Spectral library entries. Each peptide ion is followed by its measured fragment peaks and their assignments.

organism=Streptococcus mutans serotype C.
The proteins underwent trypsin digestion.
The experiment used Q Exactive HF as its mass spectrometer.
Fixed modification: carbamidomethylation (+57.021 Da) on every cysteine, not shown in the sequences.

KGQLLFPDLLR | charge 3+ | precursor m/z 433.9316
98.984; 15 / 101.071; 4 immonium Q / 102.055; 3 / 103.055; 4 / 110.071; 12 /
120.081; 100 immonium F / 129.102; 27 / 130.065; 3 / 130.086; 4 / 132.081; 4 /
136.076; 8 / 143.117; 3 / 147.113; 9 / 159.092; 14 / 170.060; 24 /
175.119; 20 y1 / 201.123; 3 internal DL-CO / 213.087; 11 internal PD / 229.117; 3 internal DL / 271.176; 3 y2-NH3 /
297.155; 3 b3-NH3 / 299.171; 8 internal GQL / 303.660; 25 / 303.702; 5 / 307.186; 11 y5(2+) /
314.182; 4 b3 / 326.171; 5 internal PDL / 330.263; 3 / 399.271; 2 a4 / 401.288; 25 y3 /
410.240; 3 b4-NH3 / 427.266; 16 b4 / 512.355; 11 a5 / 516.314; 23 y4 / 523.326; 3 b5-NH3 /
540.258; 3 / 540.350; 25 b5 / 613.366; 49 y5 / 716.030; 3 / 760.434; 5 y6
Probability correct: 99%

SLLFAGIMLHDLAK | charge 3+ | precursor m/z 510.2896
110.071; 7 immonium H / 120.081; 56 immonium F / 128.107; 4 / 129.102; 12 y1-H2O / 130.086; 6 y1-NH3 /
136.075; 6 / 143.117; 9 / 147.113; 12 y1 / 173.128; 100 a2 / 191.117; 10 internal FA-CO /
201.123; 31 b2 / 219.113; 8 internal FA / 233.164; 27 internal LF-CO / 242.150; 6 internal AGI / 253.093; 6 internal HD /
261.160; 12 internal LF / 276.134; 12 internal FAG / 303.660; 12 / 314.206; 4 b3 / 331.233; 5 y3 /
361.223; 6 / 366.176; 6 internal LHD / 414.225; 4 y7(2+) / 437.214; 4 internal HDLA / 446.259; 7 y4 /
497.218; 6 internal MLHD / 499.779; 4 / 534.794; 5 y10(2+) / 583.319; 16 y5 / 610.304; 5 /
667.319; 4 / 681.340; 4 / 696.408; 13 y6 / 697.402; 5 / 738.362; 4 /
780.405; 4 / 827.441; 22 y7 / 851.439; 6 / 997.553; 11 y9 / 1068.580; 14 y10
Probability correct: 99%